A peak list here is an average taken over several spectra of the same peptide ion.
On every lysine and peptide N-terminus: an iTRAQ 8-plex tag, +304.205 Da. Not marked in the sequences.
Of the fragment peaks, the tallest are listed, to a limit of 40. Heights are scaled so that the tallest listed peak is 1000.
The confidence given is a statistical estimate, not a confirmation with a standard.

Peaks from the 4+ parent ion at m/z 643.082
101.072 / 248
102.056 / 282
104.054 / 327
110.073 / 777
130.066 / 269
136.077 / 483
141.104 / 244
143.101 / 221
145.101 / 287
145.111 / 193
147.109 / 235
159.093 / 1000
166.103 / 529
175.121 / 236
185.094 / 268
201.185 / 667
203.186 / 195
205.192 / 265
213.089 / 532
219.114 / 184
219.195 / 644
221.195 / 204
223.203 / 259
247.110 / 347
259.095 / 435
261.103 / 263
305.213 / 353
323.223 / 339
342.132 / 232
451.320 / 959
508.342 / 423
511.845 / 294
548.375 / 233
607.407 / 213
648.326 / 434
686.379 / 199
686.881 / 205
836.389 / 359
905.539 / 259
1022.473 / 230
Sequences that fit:
1. NGGDMGWLEDATIPDELK [90%]
Modified residues: only the fixed ones | Protein's organism: Escherichia coli | Order taken from the database: N1-D4, M5-G6, L8-I13, P14-L17
Annotation: 102.06 immonium E | 104.05 immonium M | 159.09 immonium W | 305.21 cleaved tag | 342.13 internal-PDE | 451.32 y1 | 648.33 b4 | 836.39 b6 | 905.54 y5 | 1022.47 b7

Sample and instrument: The material is from Escherichia coli. Note that fragmentation was by HCD.